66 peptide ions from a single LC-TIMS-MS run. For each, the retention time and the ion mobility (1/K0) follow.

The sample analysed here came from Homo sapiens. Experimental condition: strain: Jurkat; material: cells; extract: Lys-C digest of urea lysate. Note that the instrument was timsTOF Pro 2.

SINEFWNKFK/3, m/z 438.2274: 34.5 min, 1/K0 0.715
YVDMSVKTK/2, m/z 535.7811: 19.4 min, 1/K0 0.863
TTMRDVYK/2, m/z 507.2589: 18.0 min, 1/K0 0.807
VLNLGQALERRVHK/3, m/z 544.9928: 26.9 min, 1/K0 0.793
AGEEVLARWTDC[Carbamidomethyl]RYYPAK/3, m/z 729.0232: 31.9 min, 1/K0 0.924
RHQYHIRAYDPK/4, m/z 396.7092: 14.9 min, 1/K0 0.714
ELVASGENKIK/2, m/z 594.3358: 18.9 min, 1/K0 0.927
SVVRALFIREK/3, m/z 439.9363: 26.3 min, 1/K0 0.725
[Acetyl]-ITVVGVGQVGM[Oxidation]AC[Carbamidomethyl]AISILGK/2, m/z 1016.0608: 50.0 min, 1/K0 1.240
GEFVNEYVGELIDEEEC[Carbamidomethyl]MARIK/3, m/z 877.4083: 47.4 min, 1/K0 0.999
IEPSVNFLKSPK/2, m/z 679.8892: 29.9 min, 1/K0 1.018
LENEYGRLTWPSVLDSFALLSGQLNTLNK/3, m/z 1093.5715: 55.2 min, 1/K0 1.073
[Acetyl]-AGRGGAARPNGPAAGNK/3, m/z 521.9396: 13.9 min, 1/K0 0.748
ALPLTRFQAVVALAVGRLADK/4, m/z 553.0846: 49.4 min, 1/K0 0.840
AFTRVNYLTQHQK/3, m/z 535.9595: 22.2 min, 1/K0 0.813
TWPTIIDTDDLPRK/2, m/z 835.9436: 35.8 min, 1/K0 1.092
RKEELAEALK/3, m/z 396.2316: 18.8 min, 1/K0 0.767
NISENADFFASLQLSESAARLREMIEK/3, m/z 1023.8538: 47.1 min, 1/K0 1.182
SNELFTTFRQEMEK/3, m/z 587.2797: 35.8 min, 1/K0 0.808
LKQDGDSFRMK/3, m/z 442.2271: 18.4 min, 1/K0 0.742
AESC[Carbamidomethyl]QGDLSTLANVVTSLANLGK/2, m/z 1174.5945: 55.0 min, 1/K0 1.264
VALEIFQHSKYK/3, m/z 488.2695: 27.9 min, 1/K0 0.729
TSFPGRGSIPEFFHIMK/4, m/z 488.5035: 38.2 min, 1/K0 0.812
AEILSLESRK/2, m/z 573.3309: 25.1 min, 1/K0 0.896
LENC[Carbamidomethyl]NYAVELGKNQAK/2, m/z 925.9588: 24.5 min, 1/K0 1.114
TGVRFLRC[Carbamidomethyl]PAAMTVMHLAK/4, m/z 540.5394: 32.2 min, 1/K0 0.826
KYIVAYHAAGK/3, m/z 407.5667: 18.3 min, 1/K0 0.713
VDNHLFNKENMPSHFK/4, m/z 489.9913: 24.6 min, 1/K0 0.776
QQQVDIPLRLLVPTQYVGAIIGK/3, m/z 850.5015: 49.6 min, 1/K0 0.969
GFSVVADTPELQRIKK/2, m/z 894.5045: 29.3 min, 1/K0 1.127
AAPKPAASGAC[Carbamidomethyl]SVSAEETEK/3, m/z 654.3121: 18.2 min, 1/K0 0.951
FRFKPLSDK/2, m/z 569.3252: 23.9 min, 1/K0 0.881
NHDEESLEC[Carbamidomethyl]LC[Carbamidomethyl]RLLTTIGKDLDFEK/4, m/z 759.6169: 52.3 min, 1/K0 0.933
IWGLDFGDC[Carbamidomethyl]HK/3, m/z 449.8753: 36.8 min, 1/K0 0.737
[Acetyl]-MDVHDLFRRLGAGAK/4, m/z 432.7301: 39.6 min, 1/K0 0.755
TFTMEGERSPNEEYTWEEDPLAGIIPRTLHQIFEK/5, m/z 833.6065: 50.3 min, 1/K0 1.005
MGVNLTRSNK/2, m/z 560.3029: 19.4 min, 1/K0 0.872
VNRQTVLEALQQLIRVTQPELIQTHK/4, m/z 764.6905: 48.6 min, 1/K0 0.952
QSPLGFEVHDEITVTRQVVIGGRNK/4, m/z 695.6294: 33.4 min, 1/K0 0.889
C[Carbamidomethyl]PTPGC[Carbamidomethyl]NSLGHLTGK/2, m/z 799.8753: 23.5 min, 1/K0 1.024
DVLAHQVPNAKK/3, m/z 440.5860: 18.1 min, 1/K0 0.708
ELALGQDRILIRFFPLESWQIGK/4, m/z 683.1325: 48.5 min, 1/K0 0.886
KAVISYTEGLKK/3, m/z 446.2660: 21.3 min, 1/K0 0.743
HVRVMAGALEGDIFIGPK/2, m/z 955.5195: 34.4 min, 1/K0 1.133
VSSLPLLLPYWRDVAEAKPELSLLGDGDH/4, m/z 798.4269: 49.9 min, 1/K0 0.982
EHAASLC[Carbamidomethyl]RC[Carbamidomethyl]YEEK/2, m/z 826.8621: 16.9 min, 1/K0 1.014
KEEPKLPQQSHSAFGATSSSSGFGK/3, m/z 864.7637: 22.8 min, 1/K0 0.944
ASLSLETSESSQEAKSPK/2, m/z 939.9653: 22.0 min, 1/K0 1.219
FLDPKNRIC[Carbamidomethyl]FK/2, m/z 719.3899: 26.6 min, 1/K0 0.978
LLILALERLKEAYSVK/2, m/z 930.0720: 41.4 min, 1/K0 1.179
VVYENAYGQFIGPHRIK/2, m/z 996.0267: 29.5 min, 1/K0 1.160
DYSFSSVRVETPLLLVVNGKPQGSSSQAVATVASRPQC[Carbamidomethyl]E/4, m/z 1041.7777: 42.4 min, 1/K0 1.197
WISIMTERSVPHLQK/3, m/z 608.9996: 31.7 min, 1/K0 0.854
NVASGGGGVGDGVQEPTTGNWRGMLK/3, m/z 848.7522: 31.6 min, 1/K0 0.943
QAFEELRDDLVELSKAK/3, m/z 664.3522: 40.1 min, 1/K0 0.878
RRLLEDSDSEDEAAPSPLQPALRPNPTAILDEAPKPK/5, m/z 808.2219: 34.7 min, 1/K0 1.032
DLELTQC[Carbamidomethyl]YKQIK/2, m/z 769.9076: 29.0 min, 1/K0 1.046
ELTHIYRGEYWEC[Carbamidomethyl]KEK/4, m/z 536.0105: 24.5 min, 1/K0 0.803
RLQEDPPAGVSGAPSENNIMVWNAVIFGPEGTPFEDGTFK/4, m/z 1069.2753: 49.6 min, 1/K0 0.977
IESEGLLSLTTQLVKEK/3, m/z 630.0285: 41.6 min, 1/K0 0.939
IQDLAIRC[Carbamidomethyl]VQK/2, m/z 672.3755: 24.1 min, 1/K0 0.975
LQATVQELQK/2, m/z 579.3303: 23.9 min, 1/K0 0.884
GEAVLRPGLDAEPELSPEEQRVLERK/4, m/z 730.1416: 31.2 min, 1/K0 0.939
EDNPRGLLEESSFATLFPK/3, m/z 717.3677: 43.1 min, 1/K0 0.953
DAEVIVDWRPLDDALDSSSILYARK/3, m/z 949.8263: 46.0 min, 1/K0 1.122
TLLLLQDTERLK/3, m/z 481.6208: 35.3 min, 1/K0 0.769